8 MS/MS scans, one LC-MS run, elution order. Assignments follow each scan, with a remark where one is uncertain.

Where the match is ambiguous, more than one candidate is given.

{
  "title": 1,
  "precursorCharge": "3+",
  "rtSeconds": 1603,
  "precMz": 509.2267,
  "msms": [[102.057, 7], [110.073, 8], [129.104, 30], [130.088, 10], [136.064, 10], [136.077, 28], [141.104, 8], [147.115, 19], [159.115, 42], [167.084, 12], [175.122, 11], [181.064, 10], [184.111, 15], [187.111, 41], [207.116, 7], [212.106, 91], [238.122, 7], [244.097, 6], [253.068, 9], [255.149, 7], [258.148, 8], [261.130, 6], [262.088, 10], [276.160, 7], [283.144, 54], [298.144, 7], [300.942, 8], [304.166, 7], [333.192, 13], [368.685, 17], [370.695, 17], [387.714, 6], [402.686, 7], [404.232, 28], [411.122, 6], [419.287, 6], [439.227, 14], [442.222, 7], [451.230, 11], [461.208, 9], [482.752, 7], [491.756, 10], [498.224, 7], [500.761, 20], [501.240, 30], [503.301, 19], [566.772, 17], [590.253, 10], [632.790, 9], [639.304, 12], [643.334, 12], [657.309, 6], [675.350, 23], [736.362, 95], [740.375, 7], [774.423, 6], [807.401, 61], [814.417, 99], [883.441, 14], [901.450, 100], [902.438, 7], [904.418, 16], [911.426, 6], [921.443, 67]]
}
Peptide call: NM[+15.9949]MNEDVGDEAKR isolated at M+1
How sure: tentative
Lower-ranked matches: NMM[+15.9949]NEDVGDEAKR isolated at M+1 - doubtful
Too few site-determining ions to place the modification firmly.
Neutral mass: 1524.658 Da (M+1 peak)
Marked peaks (best match): immonium E = 102.057; y1 = 175.122; b2 = 262.088; y7²⁺ = 387.714; y9-NH3²⁺ = 501.240; y4 = 503.301; y10²⁺ = 566.772; y6 = 675.350; y7 = 774.423

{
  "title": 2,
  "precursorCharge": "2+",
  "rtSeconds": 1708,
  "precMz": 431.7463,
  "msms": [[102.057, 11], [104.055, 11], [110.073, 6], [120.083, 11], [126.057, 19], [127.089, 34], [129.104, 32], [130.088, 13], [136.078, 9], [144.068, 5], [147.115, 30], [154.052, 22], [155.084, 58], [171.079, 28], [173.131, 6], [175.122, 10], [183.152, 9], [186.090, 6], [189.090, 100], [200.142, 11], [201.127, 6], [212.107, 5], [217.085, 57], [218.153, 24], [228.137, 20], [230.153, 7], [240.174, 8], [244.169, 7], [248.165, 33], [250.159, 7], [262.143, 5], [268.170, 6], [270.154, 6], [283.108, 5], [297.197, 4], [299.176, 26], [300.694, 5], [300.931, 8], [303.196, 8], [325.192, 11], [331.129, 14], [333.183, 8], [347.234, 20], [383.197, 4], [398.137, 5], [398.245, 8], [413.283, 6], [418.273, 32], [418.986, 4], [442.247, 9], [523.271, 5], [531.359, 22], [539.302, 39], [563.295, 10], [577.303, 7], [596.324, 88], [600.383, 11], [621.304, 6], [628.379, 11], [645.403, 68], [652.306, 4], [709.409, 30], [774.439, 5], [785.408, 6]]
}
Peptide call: SENLAVTK isolated at M+1
How sure: confident
Lower-ranked matches: none close
Calculated monoisotopic mass: 860.4603 Da
Intensity explained: 44%
Neutral mass: 861.478 Da (M+1 peak)
Marked peaks: immonium E = 102.057; y1-H2O = 129.104; y1-NH3 = 130.088; y1 = 147.115; a2 = 189.090; y4-NH3²⁺ = 201.127; b2 = 217.085; y2-H2O = 230.153; y2 = 248.165; internal-NLA = 299.176; b3 = 331.129; y3 = 347.234; internal-NLAV = 398.245; y4 = 418.273; y5 = 531.359; y6-NH3 = 628.379; y6 = 645.403

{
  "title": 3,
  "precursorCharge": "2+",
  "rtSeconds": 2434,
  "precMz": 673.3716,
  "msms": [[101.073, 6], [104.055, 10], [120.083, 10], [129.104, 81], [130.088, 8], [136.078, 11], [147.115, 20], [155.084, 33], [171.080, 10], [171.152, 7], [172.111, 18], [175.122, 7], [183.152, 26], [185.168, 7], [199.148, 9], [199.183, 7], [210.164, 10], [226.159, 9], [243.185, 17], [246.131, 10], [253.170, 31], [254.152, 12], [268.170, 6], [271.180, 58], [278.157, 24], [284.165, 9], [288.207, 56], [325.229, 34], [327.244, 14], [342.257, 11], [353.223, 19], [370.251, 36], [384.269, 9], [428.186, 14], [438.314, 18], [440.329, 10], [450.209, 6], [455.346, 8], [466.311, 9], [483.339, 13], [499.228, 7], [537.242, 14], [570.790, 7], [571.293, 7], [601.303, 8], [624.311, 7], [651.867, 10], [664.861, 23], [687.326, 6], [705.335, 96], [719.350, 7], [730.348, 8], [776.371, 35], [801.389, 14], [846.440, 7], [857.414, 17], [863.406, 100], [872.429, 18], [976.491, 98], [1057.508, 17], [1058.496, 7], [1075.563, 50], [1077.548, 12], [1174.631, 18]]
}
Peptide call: [+43.0058]-KVVISAPASGDMK
How sure: fairly confident
Lower-ranked matches: none close
Calculated monoisotopic mass: 1344.7071 Da
Error: +16.0 ppm
Intensity explained: 65%
Neutral mass: 1344.729 Da
Marked peaks: immonium M = 104.055; y1-H2O = 129.104; y1-NH3 = 130.088; y1 = 147.115; internal-VV-CO = 171.152; b1 = 172.111; internal-VV = 199.148; a2 = 243.185; b2-H2O = 253.170; b2-NH3 = 254.152; b2 = 271.180; y2 = 278.157; a3 = 342.257; b3-NH3 = 353.223; b3 = 370.251; internal-PASGD = 428.186; y4 = 450.209; b4-NH3 = 466.311; b4 = 483.339; y5 = 537.242; p-NH3²⁺ = 664.861; y7-H2O = 687.326; y7 = 705.335; y8 = 776.371; y9 = 863.406; y10 = 976.491; y11 = 1075.563; y12 = 1174.631

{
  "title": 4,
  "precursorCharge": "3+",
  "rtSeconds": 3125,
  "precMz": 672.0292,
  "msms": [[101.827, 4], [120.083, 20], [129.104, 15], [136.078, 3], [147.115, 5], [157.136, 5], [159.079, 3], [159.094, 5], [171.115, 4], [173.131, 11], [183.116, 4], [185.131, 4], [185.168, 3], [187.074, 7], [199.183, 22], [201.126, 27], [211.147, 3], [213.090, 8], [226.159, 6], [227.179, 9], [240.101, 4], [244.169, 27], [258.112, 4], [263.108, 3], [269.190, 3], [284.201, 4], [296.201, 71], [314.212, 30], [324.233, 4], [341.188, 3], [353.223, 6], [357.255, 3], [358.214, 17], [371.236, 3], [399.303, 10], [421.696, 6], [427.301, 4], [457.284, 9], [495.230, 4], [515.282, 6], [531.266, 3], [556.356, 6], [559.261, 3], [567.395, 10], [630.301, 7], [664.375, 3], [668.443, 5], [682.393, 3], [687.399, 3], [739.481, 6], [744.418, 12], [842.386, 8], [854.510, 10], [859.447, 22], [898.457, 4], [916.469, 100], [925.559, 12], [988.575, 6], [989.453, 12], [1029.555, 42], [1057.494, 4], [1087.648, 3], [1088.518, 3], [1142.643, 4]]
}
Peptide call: KPEQM[+15.9949]PDFVADATPLLPK isolated at M+1
How sure: fairly confident
Lower-ranked matches: none close
Calculated monoisotopic mass: 2012.0289 Da
Intensity explained: 22%
Neutral mass: 2013.066 Da (M+1 peak)
Marked peaks: immonium F = 120.083; y1-H2O = 129.104; y1 = 147.115; b2 = 226.159; y2 = 244.169; y5²⁺ = 284.201; y3 = 357.255; b7²⁺ = 421.696; b8²⁺ = 495.230; y5 = 567.395; b5 = 630.301; y6 = 668.443; y7 = 739.481; b7 = 842.386; y8 = 854.510; b8 = 989.453; b9 = 1088.518

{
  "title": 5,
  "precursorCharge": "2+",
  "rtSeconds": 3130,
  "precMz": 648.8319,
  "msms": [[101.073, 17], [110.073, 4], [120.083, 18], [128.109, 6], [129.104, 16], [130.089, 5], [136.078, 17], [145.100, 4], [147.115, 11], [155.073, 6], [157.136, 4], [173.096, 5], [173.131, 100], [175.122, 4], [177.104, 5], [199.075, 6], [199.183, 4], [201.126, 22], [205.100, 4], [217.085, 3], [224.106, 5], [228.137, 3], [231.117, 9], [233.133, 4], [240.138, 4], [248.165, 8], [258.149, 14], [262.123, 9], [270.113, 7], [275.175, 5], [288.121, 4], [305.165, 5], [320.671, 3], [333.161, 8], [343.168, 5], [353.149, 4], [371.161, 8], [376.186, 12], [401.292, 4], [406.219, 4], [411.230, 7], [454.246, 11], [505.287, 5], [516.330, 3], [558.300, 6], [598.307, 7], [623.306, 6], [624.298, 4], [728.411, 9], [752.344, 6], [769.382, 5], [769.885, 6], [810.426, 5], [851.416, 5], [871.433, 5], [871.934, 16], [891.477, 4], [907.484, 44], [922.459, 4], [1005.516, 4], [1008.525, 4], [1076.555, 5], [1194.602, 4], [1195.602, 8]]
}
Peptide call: ESATPYMDLIR isolated at M+1
How sure: confident
Lower-ranked matches: none close
Calculated monoisotopic mass: 1294.6227 Da
Intensity explained: 20%
Neutral mass: 1295.649 Da (M+1 peak)
Marked peaks: immonium Y = 136.078; y1 = 175.122; b2-H2O = 199.075; b2 = 217.085; b3-H2O = 270.113; b3 = 288.121; b4-H2O = 371.161; y3 = 401.292; y7²⁺ = 454.246; y6 = 810.426; y7 = 907.484; y8 = 1008.525

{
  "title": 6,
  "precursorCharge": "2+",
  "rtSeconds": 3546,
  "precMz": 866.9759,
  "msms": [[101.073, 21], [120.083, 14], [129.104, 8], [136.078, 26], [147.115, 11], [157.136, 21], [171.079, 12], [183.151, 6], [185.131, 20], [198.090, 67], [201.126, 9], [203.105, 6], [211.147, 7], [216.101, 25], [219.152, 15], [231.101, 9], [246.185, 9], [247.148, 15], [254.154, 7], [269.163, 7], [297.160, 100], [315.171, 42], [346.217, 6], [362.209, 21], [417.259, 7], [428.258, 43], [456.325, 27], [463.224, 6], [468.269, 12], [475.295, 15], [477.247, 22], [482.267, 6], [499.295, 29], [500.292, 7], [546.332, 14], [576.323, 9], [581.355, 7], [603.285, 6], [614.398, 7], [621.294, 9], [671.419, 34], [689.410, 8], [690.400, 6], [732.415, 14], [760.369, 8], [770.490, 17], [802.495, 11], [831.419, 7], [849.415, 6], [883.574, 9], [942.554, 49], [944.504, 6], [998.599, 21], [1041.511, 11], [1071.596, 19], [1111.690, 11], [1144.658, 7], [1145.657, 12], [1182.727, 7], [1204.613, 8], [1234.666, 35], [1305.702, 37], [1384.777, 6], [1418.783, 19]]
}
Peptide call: [+57.0215]-ASVIAYEPIWAIGTGK
How sure: leaning
Lower-ranked matches: none close
Neutral mass: 1731.937 Da
Marked peaks: a1 = 101.073; y1-H2O = 129.104; immonium Y = 136.078; y1 = 147.115; internal-IA-CO = 157.136; internal-PI-CO = 183.151; internal-IA = 185.131; b2-H2O = 198.090; internal-PI = 211.147; b2 = 216.101; b3-H2O = 297.160; b3 = 315.171; y4 = 362.209; b4 = 428.258; internal-PIWA = 468.269; y5 = 475.295; b5 = 499.295; y6 = 546.332; internal-PIWAI = 581.355; y7 = 732.415; y9 = 942.554; y10 = 1071.596; y11 = 1234.666; y12 = 1305.702; y13 = 1418.783

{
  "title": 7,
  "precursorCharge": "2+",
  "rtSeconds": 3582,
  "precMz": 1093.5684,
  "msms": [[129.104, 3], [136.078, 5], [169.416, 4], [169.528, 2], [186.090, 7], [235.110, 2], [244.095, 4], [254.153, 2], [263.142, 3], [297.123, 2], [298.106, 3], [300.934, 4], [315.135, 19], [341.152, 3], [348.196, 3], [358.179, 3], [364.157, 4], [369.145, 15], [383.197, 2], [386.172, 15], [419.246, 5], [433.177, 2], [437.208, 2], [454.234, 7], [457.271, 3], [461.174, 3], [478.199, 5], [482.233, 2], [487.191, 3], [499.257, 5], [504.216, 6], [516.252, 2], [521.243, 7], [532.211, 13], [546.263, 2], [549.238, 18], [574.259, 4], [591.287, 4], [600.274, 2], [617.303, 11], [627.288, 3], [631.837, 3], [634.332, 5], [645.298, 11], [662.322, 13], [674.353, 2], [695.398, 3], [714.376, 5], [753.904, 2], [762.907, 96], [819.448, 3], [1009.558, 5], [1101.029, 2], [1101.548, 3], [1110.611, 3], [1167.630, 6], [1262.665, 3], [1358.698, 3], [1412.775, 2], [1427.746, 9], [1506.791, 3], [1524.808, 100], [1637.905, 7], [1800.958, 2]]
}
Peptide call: ANEAYLPPYGTGGSLYLRPF
How sure: confident
Lower-ranked matches: none close
Calculated monoisotopic mass: 2185.0844 Da
Error: +17.3 ppm
Intensity explained: 81%
Neutral mass: 2185.122 Da
Marked peaks: immonium Y = 136.078; b2 = 186.090; internal-AY = 235.110; internal-NE = 244.095; y2 = 263.142; b3-H2O = 297.123; b3-NH3 = 298.106; b3 = 315.135; internal-AYL = 348.196; a4 = 358.179; internal-EAY = 364.157; b4-NH3 = 369.145; b4 = 386.172; y3 = 419.246; internal-NEAY = 478.199; internal-PPYGT = 516.252; a5 = 521.243; b5-NH3 = 532.211; b5 = 549.238; a6 = 634.332; b6-NH3 = 645.298; b6 = 662.322; y5 = 695.398; y13²⁺ = 714.376; y14-H2O²⁺ = 753.904; y14²⁺ = 762.907; y15²⁺ = 819.448; y9 = 1009.558; y10 = 1110.611; y11 = 1167.630; y13 = 1427.746; y14-H2O = 1506.791; y14 = 1524.808; y15 = 1637.905; y16 = 1800.958

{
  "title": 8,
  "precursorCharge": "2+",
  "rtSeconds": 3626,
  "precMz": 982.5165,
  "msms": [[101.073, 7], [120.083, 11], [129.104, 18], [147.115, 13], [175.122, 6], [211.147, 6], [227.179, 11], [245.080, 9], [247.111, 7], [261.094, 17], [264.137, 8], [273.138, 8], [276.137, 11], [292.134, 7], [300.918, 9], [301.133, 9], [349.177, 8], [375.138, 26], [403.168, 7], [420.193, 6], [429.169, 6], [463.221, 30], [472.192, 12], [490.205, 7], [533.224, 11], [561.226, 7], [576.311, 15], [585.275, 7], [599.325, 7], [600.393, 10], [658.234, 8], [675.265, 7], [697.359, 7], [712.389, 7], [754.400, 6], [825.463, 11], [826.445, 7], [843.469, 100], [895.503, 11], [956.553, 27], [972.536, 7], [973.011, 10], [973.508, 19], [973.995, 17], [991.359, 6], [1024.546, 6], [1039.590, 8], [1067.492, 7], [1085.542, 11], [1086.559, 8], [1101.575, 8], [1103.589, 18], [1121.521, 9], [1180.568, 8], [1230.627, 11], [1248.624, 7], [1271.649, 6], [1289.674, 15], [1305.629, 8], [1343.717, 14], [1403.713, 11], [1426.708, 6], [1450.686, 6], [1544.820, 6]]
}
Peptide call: QYQSILEEFLNSHNIK isolated at M+1
How sure: confident
Lower-ranked matches: none close
Calculated monoisotopic mass: 1961.9847 Da
Intensity explained: 24%
Neutral mass: 1963.018 Da (M+1 peak)
Marked peaks: a1 = 101.073; immonium F = 120.083; y1-H2O = 129.104; y1 = 147.115; a2 = 264.137; b2 = 292.134; b3-NH3 = 403.168; b3 = 420.193; b4-NH3 = 490.205; y6 = 712.389; y7 = 825.463; y8 = 972.536; p-H2O²⁺ = 973.011; p-NH3²⁺ = 973.508; y9 = 1101.575; b9-NH3 = 1121.521; y10 = 1230.627; y11 = 1343.717

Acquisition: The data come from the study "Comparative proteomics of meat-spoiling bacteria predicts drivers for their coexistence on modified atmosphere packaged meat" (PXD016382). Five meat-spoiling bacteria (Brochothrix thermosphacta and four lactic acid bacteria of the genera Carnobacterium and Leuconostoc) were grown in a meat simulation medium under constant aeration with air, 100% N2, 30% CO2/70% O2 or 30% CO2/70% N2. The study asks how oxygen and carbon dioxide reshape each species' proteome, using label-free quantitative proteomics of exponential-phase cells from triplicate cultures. Recorded for this sample: material: bacterial cells; medium: meat simulation medium; time: exponential growth phase. Enzymatic digestion was performed using trypsin. Recorded with HCD fragmentation (instrument: Q Exactive HF-X).